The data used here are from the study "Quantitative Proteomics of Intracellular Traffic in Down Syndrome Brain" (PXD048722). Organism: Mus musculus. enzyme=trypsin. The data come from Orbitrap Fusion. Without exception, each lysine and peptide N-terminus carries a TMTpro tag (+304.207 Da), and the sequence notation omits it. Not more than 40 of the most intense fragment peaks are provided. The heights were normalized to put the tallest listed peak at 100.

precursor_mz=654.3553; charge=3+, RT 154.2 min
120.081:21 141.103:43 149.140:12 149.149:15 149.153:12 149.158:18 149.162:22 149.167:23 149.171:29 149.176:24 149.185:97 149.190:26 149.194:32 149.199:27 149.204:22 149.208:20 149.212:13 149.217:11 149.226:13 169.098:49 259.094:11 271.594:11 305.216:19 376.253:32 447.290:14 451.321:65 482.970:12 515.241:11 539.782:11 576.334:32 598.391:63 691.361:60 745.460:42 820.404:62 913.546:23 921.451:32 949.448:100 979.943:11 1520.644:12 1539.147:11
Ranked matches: {"AAEDEEVPAFFK": "secure, 99%"}
PTMs: only the fixed ones
Molecular formula: C78[13C]14H139N15[15N]4O27
Calculated monoisotopic mass: 1960.0439 Da
Mass error: +0.1 ppm
Explained intensity: 57%
Bonds covered: 10 of 11
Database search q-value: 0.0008
Species: Mus musculus
Precursor neutral mass: 1960.044 Da
Order not fixed by the main ion series: P8-A9
Peaks accounted for: y1 (451.321) | y2 (598.391) | y3 (745.460) | y5 (913.546) | b1 (376.253) | b2 (447.290) | b3 (576.334) | b4 (691.361) | b5 (820.404) | b6 (949.448) | a6 (921.451) | int. PA-CO (141.103) | int. PA (169.098) | int. EE (259.094) | immonium F (120.081) | whole tag (305.216)